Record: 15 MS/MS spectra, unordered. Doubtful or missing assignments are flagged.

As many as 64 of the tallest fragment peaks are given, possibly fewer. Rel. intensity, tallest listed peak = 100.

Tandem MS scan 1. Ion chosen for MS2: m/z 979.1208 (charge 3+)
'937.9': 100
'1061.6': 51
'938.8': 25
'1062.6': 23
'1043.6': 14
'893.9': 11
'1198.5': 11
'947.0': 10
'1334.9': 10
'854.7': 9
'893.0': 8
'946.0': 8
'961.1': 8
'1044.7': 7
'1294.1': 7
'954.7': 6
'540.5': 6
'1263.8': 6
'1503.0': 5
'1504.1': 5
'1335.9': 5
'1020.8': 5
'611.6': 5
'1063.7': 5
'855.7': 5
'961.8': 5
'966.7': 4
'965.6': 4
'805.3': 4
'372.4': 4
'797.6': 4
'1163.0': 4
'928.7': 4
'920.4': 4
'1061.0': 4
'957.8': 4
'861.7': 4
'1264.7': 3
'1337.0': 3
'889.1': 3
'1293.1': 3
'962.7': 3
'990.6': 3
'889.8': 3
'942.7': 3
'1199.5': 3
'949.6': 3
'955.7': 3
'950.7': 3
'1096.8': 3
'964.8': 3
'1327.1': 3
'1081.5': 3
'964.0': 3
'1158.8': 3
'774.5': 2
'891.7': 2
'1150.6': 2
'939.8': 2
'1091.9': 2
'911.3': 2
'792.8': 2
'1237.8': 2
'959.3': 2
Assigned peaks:
  372.4 y3
  540.5 y5
  611.6 y6
  774.5 b7
  797.6 y8
  854.7 y9
  855.7 y9 isotope
  861.7 b8
  889.1 y19^2+
  937.9 y20^2+
  965.6 y10-H2O
  990.6 b9
  1043.6 b10-H2O
  1044.7 b10-H2O isotope
  1061.6 b10
  1062.6 b10 isotope
  1096.8 y11
  1158.8 b11
  1198.5 b25^2+
What it could be:
  EVEDTEASEAPPADPASAAIEGGEAPAPQK with an M+1 precursor - 0.90
Elemental formula: C123H192N32O51 | Calculated mass: 2933.3414 Da | Intensity explained: 54% | Backbone bonds with an ion: 11 of 29 | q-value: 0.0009

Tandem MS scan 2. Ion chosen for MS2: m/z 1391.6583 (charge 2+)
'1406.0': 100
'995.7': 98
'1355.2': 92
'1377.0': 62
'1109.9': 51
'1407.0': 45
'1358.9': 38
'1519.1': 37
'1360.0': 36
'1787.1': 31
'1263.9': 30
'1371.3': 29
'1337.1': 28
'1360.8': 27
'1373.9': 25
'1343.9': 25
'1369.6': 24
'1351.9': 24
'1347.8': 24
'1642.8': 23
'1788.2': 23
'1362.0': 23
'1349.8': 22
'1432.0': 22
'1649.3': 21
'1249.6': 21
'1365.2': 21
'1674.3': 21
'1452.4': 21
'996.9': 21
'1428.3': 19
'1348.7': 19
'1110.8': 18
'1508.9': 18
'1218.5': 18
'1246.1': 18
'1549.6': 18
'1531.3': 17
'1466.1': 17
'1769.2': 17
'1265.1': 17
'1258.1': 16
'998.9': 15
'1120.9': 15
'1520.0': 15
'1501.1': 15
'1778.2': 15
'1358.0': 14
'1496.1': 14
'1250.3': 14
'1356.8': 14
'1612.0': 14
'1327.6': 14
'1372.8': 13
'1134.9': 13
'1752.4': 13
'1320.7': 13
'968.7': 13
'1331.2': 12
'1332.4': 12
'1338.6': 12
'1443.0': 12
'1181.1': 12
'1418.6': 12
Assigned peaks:
  995.7 y9
  996.9 y9 isotope
  1109.9 y10
  1110.8 y10 isotope
  1134.9 b10
  1181.1 y11
  1263.9 b11
  1265.1 b11 isotope
  1358.9 b12-H2O
  1360.0 b12-H2O isotope
  1377.0 b12
  1406.0 y13
  1407.0 y13 isotope
  1501.1 y14-H2O
  1519.1 y14
  1520.0 y14 isotope
  1769.2 b16-H2O
  1787.1 b16
  1788.2 b16 isotope
What it could be:
  VLEEQYGGEEELPQANPGFNNTAFK with an M+1 precursor - 0.50

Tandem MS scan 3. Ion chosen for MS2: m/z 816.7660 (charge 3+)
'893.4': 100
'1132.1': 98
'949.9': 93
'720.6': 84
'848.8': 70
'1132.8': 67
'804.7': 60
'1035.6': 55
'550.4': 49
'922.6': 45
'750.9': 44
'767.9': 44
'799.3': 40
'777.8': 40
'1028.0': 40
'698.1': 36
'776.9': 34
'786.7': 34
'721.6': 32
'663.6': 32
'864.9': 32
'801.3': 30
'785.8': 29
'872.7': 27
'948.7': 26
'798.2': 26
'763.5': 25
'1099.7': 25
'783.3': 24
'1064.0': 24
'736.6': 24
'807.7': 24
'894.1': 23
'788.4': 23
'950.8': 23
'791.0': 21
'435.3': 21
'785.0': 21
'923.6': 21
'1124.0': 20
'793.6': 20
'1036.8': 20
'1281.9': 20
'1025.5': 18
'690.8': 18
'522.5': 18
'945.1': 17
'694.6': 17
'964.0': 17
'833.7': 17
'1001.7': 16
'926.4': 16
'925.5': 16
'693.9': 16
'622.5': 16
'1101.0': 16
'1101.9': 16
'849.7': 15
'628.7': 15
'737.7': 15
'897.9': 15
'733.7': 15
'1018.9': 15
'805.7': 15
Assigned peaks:
  522.5 y4
  550.4 b11^2+
  698.1 b14-H2O^2+
  736.6 y6
  763.5 b15^2+
  922.6 y8
  923.6 y8 isotope
  964.0 b19^2+
  1028.0 b20^2+
  1035.6 y9
  1036.8 y9 isotope
  1064.0 b21^2+
  1099.7 b11
What it could be:
  VASQLGLDLSDLSLIDADVEAFR with an M+1 precursor - 0.90
Elemental formula: C107H175N27O38 | Calculated mass: 2446.2591 Da | Intensity explained: 20% | Backbone bonds with an ion: 7 of 22 | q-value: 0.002

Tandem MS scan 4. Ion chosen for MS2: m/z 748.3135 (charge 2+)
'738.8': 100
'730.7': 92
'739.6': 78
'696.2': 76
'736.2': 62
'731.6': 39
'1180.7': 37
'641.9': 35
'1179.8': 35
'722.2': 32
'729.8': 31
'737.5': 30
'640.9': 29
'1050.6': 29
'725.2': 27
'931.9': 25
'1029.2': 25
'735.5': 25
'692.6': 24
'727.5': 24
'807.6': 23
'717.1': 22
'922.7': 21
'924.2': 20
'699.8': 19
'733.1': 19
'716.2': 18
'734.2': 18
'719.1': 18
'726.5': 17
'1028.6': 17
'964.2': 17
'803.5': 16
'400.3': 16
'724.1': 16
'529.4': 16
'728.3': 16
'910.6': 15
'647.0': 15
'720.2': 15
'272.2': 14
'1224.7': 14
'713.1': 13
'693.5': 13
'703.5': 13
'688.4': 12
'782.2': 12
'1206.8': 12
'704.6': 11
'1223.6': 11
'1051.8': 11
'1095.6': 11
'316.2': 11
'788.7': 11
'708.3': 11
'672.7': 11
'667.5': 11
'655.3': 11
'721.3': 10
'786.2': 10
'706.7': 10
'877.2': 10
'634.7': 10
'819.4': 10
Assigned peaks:
  272.2 y2
  316.2 b2
  400.3 y3
  529.4 y4
  688.4 b5
  692.6 y5
  693.5 y5 isotope
  738.8 p-H2O^2+
  803.5 b6
  807.6 y6
  922.7 y7
  1050.6 y8
  1095.6 b8
  1179.8 y9
  1223.6 b9
What it could be:
  WEEQDDYEQPR with an M+1 precursor - 0.99
Elemental formula: C64H87N17O25 | Calculated mass: 1493.6059 Da | Intensity explained: 24% | Backbone bonds with an ion: 8 of 10 | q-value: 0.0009

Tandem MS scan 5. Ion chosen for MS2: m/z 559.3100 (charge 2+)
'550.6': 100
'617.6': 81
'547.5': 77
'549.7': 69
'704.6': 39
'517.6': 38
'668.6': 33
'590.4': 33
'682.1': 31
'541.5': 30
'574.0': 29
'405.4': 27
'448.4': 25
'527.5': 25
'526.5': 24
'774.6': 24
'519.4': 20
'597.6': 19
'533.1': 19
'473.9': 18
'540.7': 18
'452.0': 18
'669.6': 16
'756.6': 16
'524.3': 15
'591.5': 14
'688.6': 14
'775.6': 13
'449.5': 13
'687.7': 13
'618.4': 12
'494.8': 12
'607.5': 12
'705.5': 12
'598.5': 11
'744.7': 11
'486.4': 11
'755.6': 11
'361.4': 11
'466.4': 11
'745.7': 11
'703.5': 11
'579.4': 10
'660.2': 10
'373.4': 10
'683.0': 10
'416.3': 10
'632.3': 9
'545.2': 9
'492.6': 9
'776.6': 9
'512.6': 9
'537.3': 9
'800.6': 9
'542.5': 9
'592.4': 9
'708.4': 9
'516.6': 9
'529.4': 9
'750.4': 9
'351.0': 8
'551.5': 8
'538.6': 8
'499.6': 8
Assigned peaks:
  361.4 y3
  448.4 y4
  519.4 y5
  526.5 b5
  549.7 p-H2O^2+
  590.4 y6
  591.5 y6 isotope
  597.6 b6
  668.6 b7
  669.6 b7 isotope
  703.5 y7
  755.6 b8
  774.6 y8
  775.6 y8 isotope
What it could be:
  DLIALAASDAR with an M+2 precursor - 0.95
Elemental formula: C47H82N14O17 | Calculated mass: 1114.5982 Da | Intensity explained: 26% | Backbone bonds with an ion: 6 of 10 | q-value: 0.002

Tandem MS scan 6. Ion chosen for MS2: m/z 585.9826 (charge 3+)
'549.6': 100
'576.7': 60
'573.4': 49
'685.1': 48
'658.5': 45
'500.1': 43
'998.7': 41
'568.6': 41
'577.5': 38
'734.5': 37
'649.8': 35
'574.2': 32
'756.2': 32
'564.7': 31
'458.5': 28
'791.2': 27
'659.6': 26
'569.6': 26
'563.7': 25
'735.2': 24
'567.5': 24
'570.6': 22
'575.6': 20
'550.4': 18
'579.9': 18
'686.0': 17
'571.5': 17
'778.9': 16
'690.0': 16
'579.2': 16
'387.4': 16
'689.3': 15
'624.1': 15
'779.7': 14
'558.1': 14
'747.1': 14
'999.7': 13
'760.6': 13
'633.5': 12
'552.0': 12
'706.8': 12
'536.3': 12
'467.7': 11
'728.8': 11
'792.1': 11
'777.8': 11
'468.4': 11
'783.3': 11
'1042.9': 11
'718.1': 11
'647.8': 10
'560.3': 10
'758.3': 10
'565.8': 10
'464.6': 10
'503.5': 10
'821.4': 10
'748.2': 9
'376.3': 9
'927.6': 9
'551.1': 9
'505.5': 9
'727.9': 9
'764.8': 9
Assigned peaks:
  387.4 y3
  458.5 y4
  464.6 b9^2+
  500.1 b10^2+
  549.6 b11^2+
  564.7 y11^2+
  579.9 p-H2O^3+
  649.8 b13^2+
  658.5 y6
  685.1 b14^2+
  734.5 b15^2+
  778.9 y15^2+
  791.2 b16^2+
  927.6 b9
  998.7 b10
  999.7 b10 isotope
What it could be:
  VVGQDEAVEAVAEAVLR with an M+1 precursor - 0.85
Elemental formula: C75H127N21O27 | Calculated mass: 1753.9210 Da | Intensity explained: 38% | Backbone bonds with an ion: 9 of 16 | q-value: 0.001

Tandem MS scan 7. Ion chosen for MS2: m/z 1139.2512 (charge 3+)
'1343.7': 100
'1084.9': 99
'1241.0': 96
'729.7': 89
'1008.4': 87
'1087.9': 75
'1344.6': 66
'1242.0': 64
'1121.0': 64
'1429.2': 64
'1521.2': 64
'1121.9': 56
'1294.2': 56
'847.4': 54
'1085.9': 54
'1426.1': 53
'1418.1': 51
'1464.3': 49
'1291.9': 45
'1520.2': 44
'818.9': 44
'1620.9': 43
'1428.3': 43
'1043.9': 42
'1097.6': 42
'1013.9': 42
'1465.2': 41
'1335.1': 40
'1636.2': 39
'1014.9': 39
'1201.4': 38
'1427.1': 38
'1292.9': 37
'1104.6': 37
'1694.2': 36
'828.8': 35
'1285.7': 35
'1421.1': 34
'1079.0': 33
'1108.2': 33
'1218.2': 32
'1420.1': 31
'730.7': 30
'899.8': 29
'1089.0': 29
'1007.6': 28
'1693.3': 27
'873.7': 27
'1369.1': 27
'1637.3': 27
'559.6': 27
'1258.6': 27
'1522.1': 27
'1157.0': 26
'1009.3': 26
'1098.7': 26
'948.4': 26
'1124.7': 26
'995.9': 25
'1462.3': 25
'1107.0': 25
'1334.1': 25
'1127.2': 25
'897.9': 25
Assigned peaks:
  559.6 y5
  729.7 y7
  730.7 y7 isotope
  828.8 y8
  899.8 y9
  1013.9 y10
  1084.9 y11
  1085.9 y11 isotope
  1241.0 y13
  1242.0 y13 isotope
  1291.9 b13
  1292.9 b13 isotope
  1429.2 b30^2+
  1521.2 b32^2+
  1620.9 b16 or b34^2+
  1694.2 y18
What it could be:
  TPGHPENSETAGIEVTTGPLGQ(deam)GVANAVGLALAER with an M+1 precursor - 0.45
  TPGHPENSETAGIEVTTGPLGQGVAN(deam)AVGLALAER with an M+1 precursor - 0.30
  TPGHPEN(deam)SETAGIEVTTGPLGQGVANAVGLALAER with an M+1 precursor - 0.05

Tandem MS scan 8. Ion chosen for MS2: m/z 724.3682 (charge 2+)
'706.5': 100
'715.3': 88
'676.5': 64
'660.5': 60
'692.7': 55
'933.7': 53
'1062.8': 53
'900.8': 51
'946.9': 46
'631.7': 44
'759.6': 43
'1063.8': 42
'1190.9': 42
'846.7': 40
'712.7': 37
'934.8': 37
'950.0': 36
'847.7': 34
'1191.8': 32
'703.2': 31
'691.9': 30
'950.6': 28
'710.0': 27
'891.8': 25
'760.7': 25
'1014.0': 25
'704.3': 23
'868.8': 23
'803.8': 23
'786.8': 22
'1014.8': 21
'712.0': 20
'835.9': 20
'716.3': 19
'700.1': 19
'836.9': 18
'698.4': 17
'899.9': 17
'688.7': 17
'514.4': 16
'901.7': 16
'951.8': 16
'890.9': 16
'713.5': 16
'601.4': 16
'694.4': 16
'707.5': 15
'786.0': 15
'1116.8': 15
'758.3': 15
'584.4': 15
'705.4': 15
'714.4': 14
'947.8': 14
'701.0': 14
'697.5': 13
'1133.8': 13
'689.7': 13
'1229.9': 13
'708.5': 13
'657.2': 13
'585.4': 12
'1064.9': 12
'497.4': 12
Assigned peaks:
  497.4 b6-NH3
  514.4 b6
  584.4 b7-NH3
  601.4 b7
  631.7 y13^2+
  715.3 p-H2O^2+
  759.6 y7
  760.7 y7 isotope
  846.7 y8
  933.7 y9
  934.8 y9 isotope
  1062.8 y10
  1063.8 y10 isotope
  1116.8 b12 or y11-NH3
  1133.8 y11
  1190.9 y12
  1191.8 y12 isotope
What it could be:
  NAAGAESSPMTVIAK with an M+1 precursor - 0.99
Elemental formula: C60H103N17O22S | Calculated mass: 1445.7184 Da | Intensity explained: 33% | Backbone bonds with an ion: 7 of 14 | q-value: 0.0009

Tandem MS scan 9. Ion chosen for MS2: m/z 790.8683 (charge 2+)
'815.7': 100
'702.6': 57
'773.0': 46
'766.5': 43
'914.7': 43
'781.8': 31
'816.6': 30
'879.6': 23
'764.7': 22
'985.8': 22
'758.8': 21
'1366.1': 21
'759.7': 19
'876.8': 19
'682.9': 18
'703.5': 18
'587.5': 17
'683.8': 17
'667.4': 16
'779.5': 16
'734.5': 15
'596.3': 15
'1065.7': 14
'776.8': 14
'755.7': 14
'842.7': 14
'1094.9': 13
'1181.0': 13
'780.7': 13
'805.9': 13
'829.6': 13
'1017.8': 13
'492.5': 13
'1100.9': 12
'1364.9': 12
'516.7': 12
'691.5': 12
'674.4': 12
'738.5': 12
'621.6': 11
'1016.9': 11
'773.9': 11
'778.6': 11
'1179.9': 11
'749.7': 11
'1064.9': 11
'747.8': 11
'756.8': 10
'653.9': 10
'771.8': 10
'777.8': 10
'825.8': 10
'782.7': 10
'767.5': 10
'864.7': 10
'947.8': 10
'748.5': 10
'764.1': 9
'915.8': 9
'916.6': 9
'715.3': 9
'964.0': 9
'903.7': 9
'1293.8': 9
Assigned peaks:
  587.5 y5
  596.3 b4
  667.4 b5
  702.6 y6
  703.5 y6 isotope
  748.5 b6-H2O
  766.5 b6
  767.5 b6 isotope
  781.8 p-H2O^2+
  815.7 y7
  816.6 y7 isotope
  879.6 b7
  914.7 y8
  915.8 y8 isotope
  985.8 y9
  1065.7 b9
  1100.9 y10
  1293.8 b11
What it could be:
  M(ox)DW(diox)DAVIDAEVLR - 0.85
Elemental formula: C67H105N17O25S | Calculated mass: 1579.7188 Da | Intensity explained: 44% | Backbone bonds with an ion: 8 of 12 | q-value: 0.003

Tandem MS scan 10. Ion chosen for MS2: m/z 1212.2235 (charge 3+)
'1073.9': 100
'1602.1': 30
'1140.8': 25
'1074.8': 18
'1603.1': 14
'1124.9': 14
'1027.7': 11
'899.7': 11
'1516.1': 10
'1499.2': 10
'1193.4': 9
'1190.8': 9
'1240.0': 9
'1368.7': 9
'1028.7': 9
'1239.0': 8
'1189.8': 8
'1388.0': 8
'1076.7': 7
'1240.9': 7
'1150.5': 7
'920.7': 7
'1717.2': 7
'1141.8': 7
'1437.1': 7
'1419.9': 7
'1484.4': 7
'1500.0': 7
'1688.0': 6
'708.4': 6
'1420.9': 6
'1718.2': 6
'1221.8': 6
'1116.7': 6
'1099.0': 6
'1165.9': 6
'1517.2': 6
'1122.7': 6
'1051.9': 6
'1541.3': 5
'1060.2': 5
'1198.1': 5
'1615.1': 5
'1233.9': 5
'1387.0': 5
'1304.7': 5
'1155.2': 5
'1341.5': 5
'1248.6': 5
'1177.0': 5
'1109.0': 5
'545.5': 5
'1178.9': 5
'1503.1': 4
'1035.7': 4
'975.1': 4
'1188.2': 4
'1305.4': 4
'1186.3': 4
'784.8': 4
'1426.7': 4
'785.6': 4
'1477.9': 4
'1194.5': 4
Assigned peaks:
  899.7 y7
  975.1 b19^2+
  1027.7 y8
  1028.7 y8 isotope
  1060.2 b21^2+
  1122.7 y9-H2O
  1124.9 b22^2+
  1140.8 y9
  1141.8 y9 isotope
  1221.8 y10-H2O
  1233.9 b11
  1240.0 y10
  1240.9 y10 isotope
  1387.0 y11
  1419.9 b13
  1420.9 b13 isotope
  1516.1 y12
  1517.2 y12 isotope
  1615.1 y13
What it could be:
  DKLPDVGSEYEGEGGSVNDAVEFVLQNFTEM(ox)NK with an M+1 precursor - 0.45
  DKLPDVGSEYEGEGGSVN(deam)DAVEFVLQNFTEM(ox)NK - 0.35

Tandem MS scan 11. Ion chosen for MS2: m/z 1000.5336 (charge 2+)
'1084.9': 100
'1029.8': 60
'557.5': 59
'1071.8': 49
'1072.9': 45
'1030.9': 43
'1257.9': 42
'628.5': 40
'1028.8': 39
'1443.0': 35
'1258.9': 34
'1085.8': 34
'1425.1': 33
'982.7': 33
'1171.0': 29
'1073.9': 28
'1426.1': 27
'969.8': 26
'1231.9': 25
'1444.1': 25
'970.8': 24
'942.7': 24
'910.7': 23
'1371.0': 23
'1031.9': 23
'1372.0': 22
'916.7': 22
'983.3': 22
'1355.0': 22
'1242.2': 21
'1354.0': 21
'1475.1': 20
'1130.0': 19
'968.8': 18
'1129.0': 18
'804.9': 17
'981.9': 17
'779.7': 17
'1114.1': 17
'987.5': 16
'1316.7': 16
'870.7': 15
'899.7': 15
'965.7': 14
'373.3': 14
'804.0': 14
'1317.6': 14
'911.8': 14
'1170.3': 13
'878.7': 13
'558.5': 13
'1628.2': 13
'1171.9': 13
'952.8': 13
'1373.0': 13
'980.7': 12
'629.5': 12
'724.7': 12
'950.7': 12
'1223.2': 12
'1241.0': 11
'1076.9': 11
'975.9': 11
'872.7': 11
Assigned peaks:
  373.3 y3
  557.5 y5
  558.5 y5 isotope
  628.5 y6
  724.7 b7-H2O
  910.7 b9-H2O
  911.8 b9-H2O isotope
  942.7 y9
  1071.8 y10
  1171.0 y11
  1257.9 y12
  1354.0 b13-H2O or y13-NH3
  1355.0 b13-NH3
  1371.0 y13
  1425.1 b14-H2O
  1426.1 b14-H2O isotope
  1443.0 b14
  1444.1 b14 isotope
What it could be:
  SVLESILSVENSLAPSPEK with an M+1 precursor - 0.99
Elemental formula: C87H147N21O32 | Calculated mass: 1998.0521 Da | Intensity explained: 33% | Backbone bonds with an ion: 8 of 18 | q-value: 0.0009

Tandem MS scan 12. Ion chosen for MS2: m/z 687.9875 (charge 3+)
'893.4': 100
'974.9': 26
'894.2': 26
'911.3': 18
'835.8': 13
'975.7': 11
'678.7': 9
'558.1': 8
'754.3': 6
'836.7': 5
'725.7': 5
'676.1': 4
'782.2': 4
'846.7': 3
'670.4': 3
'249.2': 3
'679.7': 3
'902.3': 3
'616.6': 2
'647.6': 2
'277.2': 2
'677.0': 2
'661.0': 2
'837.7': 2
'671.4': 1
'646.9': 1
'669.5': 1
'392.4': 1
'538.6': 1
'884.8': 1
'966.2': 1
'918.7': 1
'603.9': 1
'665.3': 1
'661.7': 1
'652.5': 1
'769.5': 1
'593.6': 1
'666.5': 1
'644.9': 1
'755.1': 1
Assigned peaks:
  249.2 a2
  670.4 b5
  671.4 b5 isotope
  754.3 y13^2+
  835.8 y14^2+
  893.4 y15^2+ or b15^2+
  974.9 y16^2+
What it could be:
  IYDYDVYNDLGNPDKEK with an M+1 precursor - 0.60
  IYDYDVYNDLGN(deam)PDKEK - 0.20
  IYDYDVYN(deam)DLGNPDKEK - 0.20

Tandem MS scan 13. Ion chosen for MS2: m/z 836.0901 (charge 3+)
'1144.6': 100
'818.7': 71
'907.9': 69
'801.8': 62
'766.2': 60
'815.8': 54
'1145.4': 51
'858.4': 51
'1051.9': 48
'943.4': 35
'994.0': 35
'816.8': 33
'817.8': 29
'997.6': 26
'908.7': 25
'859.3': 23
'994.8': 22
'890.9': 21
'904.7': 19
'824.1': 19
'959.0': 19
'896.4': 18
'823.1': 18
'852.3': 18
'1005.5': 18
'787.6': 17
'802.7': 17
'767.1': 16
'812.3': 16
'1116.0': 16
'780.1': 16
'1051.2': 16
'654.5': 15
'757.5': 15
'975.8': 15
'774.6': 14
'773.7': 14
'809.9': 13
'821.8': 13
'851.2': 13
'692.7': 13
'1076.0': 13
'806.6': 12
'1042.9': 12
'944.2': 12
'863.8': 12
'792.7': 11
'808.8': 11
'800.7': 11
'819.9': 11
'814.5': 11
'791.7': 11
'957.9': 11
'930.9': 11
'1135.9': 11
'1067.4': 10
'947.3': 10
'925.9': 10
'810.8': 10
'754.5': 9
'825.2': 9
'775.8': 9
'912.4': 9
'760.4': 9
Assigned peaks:
  766.2 y14^2+
  801.8 y15^2+
  858.4 y16^2+ or b18-H2O^2+
  907.9 y17^2+
  943.4 y18^2+
  994.0 y19^2+
  1005.5 b20^2+
  1051.2 y20^2+
  1144.6 y22^2+
What it could be:
  AFGEDTAVLAGDAMLSLAFEHIAR with an M+1 precursor - 0.65

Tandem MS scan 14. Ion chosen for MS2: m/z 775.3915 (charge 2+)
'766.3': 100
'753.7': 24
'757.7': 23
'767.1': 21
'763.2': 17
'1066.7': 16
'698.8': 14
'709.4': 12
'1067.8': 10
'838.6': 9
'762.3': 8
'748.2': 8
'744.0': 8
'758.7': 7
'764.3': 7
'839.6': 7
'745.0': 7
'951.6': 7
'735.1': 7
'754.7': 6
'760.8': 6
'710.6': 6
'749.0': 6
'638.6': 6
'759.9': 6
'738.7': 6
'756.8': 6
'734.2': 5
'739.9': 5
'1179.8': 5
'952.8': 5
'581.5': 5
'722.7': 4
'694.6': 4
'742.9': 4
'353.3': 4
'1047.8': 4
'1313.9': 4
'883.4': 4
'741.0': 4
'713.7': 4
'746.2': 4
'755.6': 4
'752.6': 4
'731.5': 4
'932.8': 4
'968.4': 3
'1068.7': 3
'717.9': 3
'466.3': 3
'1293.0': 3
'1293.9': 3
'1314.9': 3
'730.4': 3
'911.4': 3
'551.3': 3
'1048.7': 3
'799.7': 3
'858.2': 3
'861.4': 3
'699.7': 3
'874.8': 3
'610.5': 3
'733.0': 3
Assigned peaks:
  353.3 b3-NH3
  466.3 b4-NH3
  551.3 y5
  581.5 b5-NH3
  638.6 y6
  694.6 b6-NH3
  709.4 y7
  710.6 y7 isotope
  766.3 p-H2O^2+
  838.6 y8
  951.6 y9
  1066.7 y10
  1067.8 y10 isotope
  1179.8 y11
  1293.0 y12
  1293.9 y12 isotope
What it could be:
  QQLIDLEASTSDTK with an M+1 precursor - 0.99
Elemental formula: C64H109N17O27 | Calculated mass: 1547.7679 Da | Intensity explained: 40% | Backbone bonds with an ion: 8 of 13 | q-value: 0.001

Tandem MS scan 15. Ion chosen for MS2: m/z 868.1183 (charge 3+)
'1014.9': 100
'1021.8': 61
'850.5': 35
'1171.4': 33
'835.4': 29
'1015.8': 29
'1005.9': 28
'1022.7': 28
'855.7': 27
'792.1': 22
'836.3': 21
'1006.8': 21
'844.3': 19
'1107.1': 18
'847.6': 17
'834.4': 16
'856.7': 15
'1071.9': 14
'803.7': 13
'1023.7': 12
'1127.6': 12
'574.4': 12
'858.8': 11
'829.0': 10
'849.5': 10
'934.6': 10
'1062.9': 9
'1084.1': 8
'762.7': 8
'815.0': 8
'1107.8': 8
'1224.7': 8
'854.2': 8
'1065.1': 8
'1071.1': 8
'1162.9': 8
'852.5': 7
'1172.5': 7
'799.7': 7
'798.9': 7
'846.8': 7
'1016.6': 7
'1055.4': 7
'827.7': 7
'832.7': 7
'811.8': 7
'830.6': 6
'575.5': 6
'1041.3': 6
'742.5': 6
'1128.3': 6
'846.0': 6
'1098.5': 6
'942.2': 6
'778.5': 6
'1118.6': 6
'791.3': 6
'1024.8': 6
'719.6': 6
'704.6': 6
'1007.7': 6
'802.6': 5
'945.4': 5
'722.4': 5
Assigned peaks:
  574.4 b5
  719.6 y6
  742.5 b13^2+
  830.6 y7-NH3
  844.3 y15^2+
  847.6 y7
  934.6 y8
  942.2 b17^2+
  1014.9 y18^2+
  1127.6 b20^2+
  1171.4 y21^2+
What it could be:
  FLEALPEDLRAEVLASQQNQSSR with an M+1 precursor - 0.98
Elemental formula: C111H181N33O39 | Calculated mass: 2600.3194 Da | Intensity explained: 26% | Backbone bonds with an ion: 8 of 22 | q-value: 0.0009

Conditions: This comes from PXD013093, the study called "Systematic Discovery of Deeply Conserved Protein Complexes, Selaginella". Sample from Selaginella moellendorffii. enzyme=trypsin. Instrument used: Orbitrap Fusion Lumos. Fragments were measured at unit resolution, so match them within 0.5 m/z.